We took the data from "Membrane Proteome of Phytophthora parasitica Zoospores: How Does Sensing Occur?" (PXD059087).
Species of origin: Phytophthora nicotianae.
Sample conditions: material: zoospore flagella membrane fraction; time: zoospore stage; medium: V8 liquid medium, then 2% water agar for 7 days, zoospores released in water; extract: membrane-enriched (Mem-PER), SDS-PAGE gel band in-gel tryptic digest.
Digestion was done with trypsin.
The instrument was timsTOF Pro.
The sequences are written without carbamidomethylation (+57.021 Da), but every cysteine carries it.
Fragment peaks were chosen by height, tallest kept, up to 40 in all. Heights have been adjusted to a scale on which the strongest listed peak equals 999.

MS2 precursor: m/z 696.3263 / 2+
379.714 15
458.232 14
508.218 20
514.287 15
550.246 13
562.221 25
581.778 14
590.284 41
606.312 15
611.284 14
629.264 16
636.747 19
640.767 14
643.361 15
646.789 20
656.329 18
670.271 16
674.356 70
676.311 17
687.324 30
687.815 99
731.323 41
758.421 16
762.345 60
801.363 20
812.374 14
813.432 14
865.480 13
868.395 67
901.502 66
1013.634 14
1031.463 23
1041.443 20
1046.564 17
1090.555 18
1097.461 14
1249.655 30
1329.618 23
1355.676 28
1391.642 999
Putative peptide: VNFYHTGPN(deam)GER
Estimated confidence: leaning, 65%
Annotation:
| m/z | ion |
|---|---|
| 646.789 | y11^2 |
| 687.324 | parent-18^2 |
| 687.815 | parent-17^2 |
| 868.395 | y8 |
| 1031.463 | b9 |
| 1391.642 | parent |